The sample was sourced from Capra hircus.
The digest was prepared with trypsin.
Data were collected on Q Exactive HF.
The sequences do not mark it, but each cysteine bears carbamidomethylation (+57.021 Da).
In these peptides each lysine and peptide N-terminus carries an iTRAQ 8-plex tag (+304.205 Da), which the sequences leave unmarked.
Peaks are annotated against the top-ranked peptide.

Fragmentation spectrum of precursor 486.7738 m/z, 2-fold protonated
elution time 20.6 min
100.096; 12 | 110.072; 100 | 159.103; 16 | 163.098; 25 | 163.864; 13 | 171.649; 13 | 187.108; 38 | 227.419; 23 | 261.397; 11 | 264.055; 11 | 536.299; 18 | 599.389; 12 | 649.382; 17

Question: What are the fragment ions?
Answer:
- 110.072: imm. H
- 187.108: y2
- 536.299: b3
- 649.382: b4

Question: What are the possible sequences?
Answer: SSGLHPA, fairly high

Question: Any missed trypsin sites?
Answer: The peptide contains none.